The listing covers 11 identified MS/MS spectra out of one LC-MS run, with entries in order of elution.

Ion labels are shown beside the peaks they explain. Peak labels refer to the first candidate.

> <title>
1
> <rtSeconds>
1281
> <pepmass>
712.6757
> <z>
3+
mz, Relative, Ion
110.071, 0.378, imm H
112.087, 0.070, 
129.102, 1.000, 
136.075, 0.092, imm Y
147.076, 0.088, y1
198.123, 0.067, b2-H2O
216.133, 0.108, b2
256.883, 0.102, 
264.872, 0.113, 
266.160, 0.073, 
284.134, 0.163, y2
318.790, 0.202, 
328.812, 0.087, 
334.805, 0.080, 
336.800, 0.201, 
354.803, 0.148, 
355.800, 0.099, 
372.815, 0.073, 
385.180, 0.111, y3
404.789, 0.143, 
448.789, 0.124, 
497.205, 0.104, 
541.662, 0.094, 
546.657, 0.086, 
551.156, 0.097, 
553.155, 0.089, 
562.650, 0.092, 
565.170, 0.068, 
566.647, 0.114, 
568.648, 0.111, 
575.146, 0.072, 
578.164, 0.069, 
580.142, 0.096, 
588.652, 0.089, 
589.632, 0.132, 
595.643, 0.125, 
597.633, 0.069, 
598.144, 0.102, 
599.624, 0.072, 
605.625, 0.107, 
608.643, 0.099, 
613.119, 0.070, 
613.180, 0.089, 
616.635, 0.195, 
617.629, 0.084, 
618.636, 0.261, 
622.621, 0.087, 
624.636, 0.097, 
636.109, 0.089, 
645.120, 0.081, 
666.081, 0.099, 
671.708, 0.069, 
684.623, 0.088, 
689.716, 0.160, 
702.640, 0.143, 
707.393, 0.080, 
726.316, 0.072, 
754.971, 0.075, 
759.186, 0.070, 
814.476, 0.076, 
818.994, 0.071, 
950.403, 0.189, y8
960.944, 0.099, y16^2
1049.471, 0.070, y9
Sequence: SKADYEKHKVYACEVTHQ, 90%
Mods: none

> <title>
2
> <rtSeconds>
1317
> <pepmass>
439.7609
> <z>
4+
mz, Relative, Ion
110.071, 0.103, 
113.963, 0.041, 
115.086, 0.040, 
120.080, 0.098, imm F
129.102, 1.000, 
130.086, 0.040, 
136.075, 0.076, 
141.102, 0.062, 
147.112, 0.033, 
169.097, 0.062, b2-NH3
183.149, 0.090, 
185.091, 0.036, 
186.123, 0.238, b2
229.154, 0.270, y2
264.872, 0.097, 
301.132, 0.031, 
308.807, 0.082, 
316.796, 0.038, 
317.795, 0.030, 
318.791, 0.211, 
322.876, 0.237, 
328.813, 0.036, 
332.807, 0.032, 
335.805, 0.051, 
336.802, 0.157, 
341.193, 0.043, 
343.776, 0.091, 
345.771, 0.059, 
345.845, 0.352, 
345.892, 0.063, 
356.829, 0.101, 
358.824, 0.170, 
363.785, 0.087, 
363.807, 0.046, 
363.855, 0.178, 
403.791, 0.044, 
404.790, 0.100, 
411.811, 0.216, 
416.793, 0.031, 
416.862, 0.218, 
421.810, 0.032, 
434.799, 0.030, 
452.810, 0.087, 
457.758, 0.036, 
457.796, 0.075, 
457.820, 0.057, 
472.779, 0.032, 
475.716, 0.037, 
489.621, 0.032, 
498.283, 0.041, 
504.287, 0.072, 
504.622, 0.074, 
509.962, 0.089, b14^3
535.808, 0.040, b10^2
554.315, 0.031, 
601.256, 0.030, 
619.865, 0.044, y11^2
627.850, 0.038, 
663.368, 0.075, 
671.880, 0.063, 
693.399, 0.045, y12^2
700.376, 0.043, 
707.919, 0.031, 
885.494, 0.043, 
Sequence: GKGKFAIRPDKKSNPI, 90%
Mods: none

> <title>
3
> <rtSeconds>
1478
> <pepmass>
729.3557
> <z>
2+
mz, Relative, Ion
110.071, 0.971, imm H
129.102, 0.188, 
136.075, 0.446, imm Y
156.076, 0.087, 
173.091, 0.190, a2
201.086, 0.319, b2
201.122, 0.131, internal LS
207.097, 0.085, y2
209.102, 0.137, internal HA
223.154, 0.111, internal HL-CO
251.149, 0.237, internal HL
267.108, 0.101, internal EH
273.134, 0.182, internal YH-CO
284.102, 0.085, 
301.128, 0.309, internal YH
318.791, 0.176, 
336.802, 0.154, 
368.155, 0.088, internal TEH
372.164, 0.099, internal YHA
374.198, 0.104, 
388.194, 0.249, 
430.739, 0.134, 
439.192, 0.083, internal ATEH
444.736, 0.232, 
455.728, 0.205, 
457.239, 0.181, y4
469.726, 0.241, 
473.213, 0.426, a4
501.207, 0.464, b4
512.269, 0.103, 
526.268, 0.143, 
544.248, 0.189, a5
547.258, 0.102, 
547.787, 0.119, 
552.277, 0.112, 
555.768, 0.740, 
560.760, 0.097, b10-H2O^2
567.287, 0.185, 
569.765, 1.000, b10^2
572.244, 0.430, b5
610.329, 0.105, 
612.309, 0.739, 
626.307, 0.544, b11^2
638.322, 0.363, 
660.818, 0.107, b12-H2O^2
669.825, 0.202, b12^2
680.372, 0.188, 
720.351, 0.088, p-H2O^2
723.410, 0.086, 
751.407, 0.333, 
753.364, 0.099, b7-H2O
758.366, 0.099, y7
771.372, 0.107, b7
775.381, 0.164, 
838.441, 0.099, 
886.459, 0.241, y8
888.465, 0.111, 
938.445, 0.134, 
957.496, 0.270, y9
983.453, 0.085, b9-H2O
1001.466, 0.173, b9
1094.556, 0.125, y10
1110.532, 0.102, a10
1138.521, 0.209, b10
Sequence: AEYHAKATEHLST, 99%
Mods: none

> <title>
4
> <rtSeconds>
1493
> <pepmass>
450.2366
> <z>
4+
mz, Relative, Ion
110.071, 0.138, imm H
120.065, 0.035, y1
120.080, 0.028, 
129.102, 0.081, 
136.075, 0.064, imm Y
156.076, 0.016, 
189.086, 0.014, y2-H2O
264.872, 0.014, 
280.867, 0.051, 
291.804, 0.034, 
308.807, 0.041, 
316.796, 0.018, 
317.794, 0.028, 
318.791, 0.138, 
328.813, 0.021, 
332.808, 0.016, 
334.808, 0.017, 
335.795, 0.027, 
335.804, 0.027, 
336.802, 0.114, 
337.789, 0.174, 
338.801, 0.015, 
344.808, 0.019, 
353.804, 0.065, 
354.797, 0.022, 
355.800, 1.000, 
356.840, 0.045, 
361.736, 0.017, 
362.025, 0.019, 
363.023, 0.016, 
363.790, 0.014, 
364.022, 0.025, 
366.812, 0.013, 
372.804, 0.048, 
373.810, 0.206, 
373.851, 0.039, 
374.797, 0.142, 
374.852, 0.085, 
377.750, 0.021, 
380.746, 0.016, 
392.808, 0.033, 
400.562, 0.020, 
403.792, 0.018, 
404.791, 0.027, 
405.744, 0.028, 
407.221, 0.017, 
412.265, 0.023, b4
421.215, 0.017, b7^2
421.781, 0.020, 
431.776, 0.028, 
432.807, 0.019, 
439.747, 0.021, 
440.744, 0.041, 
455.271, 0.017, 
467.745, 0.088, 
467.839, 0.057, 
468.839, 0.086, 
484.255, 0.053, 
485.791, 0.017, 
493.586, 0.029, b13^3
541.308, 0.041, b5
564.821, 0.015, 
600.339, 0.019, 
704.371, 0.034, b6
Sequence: ARLAEYHAKATEHLST, 90%
Mods: none

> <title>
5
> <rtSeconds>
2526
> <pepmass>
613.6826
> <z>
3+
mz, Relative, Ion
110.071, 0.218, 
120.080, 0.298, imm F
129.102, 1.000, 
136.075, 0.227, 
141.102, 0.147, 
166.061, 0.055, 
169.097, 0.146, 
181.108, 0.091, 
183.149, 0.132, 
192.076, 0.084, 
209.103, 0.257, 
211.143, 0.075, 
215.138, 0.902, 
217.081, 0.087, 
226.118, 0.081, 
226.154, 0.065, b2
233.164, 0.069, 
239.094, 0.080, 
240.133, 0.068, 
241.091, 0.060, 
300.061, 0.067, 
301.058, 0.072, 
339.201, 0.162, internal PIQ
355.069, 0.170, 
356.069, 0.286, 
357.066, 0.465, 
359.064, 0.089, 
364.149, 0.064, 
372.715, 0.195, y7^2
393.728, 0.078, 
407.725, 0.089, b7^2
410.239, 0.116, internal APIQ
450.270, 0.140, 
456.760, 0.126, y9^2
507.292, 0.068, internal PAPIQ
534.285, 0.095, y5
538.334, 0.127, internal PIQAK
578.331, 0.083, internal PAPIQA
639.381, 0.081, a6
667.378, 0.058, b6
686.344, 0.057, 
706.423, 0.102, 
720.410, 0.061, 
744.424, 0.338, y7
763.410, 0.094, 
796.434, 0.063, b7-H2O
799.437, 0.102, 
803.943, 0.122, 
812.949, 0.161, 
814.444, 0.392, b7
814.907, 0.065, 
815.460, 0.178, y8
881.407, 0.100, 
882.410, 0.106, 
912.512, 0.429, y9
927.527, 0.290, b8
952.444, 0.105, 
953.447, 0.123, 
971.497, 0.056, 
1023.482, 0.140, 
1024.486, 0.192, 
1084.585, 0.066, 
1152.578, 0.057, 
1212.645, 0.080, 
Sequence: KPKDPTFIPAPIQAKTS, 90%
Mods: none

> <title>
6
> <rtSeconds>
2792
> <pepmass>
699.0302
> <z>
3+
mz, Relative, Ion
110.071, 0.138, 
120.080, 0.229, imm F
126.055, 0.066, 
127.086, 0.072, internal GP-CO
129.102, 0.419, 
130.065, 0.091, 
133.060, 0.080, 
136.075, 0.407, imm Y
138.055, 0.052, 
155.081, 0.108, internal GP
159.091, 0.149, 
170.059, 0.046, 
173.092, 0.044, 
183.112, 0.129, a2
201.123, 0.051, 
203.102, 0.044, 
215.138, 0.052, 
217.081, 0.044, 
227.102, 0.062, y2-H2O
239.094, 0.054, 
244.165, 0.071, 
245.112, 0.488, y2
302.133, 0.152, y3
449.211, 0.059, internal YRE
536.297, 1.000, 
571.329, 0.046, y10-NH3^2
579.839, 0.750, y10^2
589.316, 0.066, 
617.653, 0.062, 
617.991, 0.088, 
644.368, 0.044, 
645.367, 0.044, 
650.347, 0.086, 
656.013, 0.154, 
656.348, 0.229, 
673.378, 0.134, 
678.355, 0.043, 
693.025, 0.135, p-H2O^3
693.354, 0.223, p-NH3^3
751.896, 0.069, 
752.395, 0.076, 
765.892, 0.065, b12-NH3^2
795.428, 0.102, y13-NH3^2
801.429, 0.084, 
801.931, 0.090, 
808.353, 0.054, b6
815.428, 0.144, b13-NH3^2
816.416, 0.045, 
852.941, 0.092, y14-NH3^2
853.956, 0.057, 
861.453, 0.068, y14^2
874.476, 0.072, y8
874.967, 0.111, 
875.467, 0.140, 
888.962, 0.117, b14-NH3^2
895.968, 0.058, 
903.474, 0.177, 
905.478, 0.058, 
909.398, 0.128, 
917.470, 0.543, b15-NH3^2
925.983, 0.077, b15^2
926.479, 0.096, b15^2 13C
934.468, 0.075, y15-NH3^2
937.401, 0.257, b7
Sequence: [Gln->pyro-Glu]-QVYDYREKRARVVFGPE, 90%
Mods: cyclisation to pyroglutamate on the N-terminus

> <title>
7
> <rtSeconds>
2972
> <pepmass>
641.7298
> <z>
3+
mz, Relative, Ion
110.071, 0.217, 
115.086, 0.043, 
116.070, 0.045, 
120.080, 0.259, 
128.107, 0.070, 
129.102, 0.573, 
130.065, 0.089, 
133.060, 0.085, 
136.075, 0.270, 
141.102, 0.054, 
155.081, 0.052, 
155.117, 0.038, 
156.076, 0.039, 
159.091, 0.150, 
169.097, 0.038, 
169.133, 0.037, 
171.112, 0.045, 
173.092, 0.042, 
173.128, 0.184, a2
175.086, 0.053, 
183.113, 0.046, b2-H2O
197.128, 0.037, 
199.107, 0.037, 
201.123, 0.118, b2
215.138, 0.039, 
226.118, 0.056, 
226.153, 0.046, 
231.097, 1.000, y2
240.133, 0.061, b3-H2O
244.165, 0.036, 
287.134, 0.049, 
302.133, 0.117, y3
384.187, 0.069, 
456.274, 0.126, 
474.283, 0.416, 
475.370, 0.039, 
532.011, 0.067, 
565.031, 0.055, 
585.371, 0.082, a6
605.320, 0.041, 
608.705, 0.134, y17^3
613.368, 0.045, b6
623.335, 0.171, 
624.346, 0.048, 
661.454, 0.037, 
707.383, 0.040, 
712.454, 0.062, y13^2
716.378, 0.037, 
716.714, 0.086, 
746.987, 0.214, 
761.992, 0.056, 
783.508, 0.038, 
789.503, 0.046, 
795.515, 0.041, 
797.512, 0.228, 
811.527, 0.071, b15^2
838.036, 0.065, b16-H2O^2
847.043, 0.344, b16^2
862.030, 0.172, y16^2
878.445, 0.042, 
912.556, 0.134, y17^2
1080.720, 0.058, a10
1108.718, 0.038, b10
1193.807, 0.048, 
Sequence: VTGNKILRILKSKGLAPD, 90%
Mods: none

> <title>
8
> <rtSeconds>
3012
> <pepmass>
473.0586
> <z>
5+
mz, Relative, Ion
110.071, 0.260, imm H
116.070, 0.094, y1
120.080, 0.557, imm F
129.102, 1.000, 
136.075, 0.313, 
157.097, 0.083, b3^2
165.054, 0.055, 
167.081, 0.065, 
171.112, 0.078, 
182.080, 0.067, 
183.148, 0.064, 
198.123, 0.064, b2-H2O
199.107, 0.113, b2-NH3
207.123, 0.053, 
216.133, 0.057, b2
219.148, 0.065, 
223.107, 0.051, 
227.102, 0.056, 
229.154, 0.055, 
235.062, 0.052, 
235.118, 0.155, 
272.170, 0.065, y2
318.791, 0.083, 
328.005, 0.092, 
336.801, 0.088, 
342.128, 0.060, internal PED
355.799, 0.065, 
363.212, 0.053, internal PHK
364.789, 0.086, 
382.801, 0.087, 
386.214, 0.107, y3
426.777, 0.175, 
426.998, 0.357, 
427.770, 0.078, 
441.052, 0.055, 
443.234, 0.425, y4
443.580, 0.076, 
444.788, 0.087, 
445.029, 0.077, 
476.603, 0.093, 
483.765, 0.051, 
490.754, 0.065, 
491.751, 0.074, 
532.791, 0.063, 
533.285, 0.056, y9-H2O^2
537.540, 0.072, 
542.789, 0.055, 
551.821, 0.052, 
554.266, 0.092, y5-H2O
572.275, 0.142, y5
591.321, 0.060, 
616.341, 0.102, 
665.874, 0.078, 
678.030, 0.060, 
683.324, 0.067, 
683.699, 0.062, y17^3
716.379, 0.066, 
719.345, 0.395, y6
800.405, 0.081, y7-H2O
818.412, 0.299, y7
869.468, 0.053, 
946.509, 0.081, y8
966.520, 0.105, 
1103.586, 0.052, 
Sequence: KSPEDLERLLPHKVFEGNRP, 99%
Mods: none

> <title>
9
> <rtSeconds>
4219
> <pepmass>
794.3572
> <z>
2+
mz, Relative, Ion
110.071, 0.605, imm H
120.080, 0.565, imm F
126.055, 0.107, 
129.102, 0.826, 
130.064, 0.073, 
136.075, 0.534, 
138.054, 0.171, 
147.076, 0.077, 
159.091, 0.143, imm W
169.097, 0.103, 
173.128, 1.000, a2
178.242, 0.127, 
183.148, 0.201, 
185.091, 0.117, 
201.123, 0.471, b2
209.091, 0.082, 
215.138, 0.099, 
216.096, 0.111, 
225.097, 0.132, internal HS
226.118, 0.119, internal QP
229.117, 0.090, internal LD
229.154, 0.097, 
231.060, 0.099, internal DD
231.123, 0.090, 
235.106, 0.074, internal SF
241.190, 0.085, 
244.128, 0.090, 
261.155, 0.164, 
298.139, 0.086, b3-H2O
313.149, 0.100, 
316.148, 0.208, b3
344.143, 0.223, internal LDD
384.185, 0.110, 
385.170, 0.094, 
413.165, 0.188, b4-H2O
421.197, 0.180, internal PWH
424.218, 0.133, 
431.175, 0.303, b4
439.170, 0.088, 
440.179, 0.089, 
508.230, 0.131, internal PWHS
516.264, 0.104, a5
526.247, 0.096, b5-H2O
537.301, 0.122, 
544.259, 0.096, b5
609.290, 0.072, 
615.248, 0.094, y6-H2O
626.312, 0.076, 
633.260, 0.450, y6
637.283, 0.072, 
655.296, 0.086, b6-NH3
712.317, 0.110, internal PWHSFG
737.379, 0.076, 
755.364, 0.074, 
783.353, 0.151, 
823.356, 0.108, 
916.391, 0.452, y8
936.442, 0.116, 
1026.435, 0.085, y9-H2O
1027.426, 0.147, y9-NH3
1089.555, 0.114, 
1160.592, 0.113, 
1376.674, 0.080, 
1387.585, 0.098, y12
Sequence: SLDDLQPWHSFGAD, 90%
Mods: none

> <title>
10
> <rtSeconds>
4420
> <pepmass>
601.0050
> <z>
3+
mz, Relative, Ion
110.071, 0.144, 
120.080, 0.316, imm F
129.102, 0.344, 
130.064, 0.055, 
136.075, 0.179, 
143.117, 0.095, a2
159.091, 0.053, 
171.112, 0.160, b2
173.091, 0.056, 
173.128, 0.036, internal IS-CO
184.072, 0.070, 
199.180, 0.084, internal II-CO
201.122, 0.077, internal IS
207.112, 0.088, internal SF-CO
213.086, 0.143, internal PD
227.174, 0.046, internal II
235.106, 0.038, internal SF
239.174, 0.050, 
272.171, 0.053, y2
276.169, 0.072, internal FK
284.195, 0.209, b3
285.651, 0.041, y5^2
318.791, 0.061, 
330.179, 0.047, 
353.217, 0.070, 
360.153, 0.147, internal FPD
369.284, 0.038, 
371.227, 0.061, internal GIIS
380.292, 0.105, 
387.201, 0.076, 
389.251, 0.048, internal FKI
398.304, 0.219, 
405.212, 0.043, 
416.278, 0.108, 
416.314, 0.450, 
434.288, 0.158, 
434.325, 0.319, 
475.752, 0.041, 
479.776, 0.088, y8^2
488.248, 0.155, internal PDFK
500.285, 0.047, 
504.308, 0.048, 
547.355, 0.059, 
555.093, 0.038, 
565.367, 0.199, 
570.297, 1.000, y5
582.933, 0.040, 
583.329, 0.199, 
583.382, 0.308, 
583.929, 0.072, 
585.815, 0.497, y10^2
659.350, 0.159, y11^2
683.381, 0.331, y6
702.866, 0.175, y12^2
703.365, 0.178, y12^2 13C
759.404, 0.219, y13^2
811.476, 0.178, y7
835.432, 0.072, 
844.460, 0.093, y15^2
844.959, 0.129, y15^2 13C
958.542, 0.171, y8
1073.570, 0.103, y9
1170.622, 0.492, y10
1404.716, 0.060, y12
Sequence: IGIISFPDFKIPSNPR, 99%
Mods: none

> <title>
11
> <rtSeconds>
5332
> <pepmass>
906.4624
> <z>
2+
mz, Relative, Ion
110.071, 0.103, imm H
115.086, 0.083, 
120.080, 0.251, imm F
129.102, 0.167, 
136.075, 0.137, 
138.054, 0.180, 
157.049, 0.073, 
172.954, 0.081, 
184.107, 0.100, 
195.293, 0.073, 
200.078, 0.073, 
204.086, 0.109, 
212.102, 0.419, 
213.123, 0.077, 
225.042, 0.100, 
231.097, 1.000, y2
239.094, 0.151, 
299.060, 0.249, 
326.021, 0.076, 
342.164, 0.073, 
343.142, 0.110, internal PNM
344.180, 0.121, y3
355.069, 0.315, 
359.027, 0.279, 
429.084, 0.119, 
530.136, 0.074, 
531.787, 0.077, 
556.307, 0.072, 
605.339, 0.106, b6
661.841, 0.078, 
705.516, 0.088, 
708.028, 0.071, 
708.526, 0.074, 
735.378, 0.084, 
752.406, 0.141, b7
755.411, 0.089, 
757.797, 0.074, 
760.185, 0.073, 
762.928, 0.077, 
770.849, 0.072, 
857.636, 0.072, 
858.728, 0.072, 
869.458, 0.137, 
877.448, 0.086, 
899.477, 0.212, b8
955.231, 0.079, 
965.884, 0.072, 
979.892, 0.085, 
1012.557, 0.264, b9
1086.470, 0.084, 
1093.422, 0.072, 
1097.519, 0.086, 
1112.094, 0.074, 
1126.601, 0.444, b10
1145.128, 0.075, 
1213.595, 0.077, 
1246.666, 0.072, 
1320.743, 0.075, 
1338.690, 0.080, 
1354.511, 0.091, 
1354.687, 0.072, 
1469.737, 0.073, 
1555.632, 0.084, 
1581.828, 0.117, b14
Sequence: SGLPLHFFINPNMLPD, 90%
Mods: none

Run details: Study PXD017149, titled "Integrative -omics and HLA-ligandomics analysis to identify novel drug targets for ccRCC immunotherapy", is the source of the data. The sample was taken from Homo sapiens. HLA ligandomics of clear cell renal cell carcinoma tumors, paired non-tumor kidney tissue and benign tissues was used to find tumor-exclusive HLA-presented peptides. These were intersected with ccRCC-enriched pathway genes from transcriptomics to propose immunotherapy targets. Recorded for this sample: material: tumor tissue; clinical group: clear cell renal cell carcinoma; extract: HLA class II peptides (Tü39 and L243 immunoprecipitation). These are peptides measured without any protease digest. MS/MS on LTQ Orbitrap, fragmentation by HCD.